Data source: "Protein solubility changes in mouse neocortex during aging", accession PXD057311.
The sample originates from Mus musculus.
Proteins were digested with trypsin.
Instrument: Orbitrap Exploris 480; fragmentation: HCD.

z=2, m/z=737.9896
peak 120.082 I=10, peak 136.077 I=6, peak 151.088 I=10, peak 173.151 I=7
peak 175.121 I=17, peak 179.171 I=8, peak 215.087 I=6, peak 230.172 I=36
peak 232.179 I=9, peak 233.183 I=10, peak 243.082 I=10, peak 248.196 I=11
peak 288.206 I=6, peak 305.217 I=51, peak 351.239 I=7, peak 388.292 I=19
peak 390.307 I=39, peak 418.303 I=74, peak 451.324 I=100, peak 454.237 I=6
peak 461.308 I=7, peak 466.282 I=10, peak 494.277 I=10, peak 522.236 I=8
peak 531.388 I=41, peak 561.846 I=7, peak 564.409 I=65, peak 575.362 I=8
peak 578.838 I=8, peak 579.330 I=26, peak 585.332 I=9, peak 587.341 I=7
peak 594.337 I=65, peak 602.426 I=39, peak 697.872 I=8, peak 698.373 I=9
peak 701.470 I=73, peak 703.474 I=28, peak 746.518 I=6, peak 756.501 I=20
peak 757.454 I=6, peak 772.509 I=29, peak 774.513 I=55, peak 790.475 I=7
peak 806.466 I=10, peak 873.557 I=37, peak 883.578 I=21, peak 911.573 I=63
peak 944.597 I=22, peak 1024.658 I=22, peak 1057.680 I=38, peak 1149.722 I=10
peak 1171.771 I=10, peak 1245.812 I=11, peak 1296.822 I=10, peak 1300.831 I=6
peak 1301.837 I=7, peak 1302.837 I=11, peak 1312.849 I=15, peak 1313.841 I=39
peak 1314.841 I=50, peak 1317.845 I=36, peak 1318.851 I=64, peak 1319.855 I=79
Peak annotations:
intact tag: 305.22
a1: 390.31
b1: 418.30
y1: 451.32
b2: 531.39
y2: 564.41
b3: 602.43
y3: 701.47
b4: 703.47
a5: 746.52
b5-H2O: 756.50
y4: 772.51
b5: 774.51
y5: 873.56
a6: 883.58
b6: 911.57
y6: 944.60
b7: 1024.66
y7: 1057.68
ID: [+304.2071]-IIATAHIK[+304.2071]
How sure: 99%
Modified residues: a TMTpro tag on the N-terminus and a TMTpro tag on K8
Calculated monoisotopic mass: 1473.9528 Da
Bond coverage: 7 of 7
Taxon: Mus musculus